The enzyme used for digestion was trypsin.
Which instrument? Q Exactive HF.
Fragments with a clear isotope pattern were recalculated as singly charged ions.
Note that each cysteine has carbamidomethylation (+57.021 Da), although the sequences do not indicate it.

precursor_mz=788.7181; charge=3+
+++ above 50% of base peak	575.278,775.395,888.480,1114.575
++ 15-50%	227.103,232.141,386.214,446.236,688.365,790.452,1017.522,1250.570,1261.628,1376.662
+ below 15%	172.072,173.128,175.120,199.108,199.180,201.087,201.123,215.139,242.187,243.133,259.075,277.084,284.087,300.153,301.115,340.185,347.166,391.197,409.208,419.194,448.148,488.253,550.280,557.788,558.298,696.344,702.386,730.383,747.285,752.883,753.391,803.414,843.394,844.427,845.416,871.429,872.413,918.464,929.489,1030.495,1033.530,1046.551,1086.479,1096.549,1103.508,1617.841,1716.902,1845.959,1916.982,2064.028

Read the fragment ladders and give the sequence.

Given a precursor m/z of 788.7181 and a charge of 3+, the neutral mass equals 2363.132 Da.

With water plus a proton (19.018) as the starting point, the y ladder from the C-terminus reads:
y1 175.120: +156.102 = R
y2 232.141: +57.021 = G
y3 347.166: +115.025 = D
y4 446.236: +99.070 = V
y5 575.278: +129.042 = E
y6 688.365: +113.087 = L/I
y7 775.395: +87.030 = S
y8 888.480: +113.085 = L/I
y9 1017.522: +129.042 = E
y10 1114.575: +97.053 = P
y11 1261.628: +147.053 = F
y12 1376.662: +115.034 = D
y14 1617.841: +241.179 = a gap, perhaps K + L/I
y15 1716.902: +99.061 = V
y16 1845.959: +129.057 = E
y17 1916.982: +71.023 = A
y18 2064.028: +147.046 = M(+15.99)
Taking the last y ion from MH+ leaves 300.11 = a gap, perhaps H + Y, or N + W

Start at 1.007 (a proton) and follow the b series from the N-terminus:
b2 172.072: +171.065 = a gap, perhaps G + N
b3 301.115: +129.043 = E
b4 448.148: +147.033 = M(+15.99)
b ion 747.285: +299.137 = residues not identified by this step
b ion 1103.508: +356.223 = residues not identified by this step
b ion 1250.570: +147.062 = F

Sequence with mass gaps: [171.065]EM[Oxidation]AEV[241.179]DFPELSLEVDGR. L stands for leucine or isoleucine, which have the same mass.

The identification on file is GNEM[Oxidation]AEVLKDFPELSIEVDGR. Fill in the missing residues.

171.065 = GN (calculated 171.064)
241.179 = LK (calculated 241.179)
The peptide's calculated mass is 2363.131 Da.

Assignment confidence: 0.99
Assigned peaks:
175.120	y1
232.141	y2
347.166	y3
446.236	y4
575.278	y5
688.365	y6
775.395	y7
888.480	y8
1017.522	y9
1114.575	y10
557.788	y10++
1261.628	y11
1376.662	y12
752.883	y13++
1617.841	y14
1716.902	y15
1845.959	y16
1916.982	y17
2064.028	y18
172.072	b2
301.115	b3
448.148	b4
747.285	b7
1103.508	b10
1250.570	b11
1096.549	y10-H2O
284.087	b3-NH3
1086.479	b10-NH3
173.128	internal LS-CO
199.108	internal PE-CO
201.087	internal AE
201.123	internal LS
215.139	internal EL-CO
227.103	internal PE
242.187	internal LK
243.133	internal EL
259.075	internal EM[Oxidation]-H2O
277.084	internal EM[Oxidation]
300.153	internal AEV
340.185	internal PEL
391.197	internal KDF
488.253	internal KDFP
753.391	y13++ isotope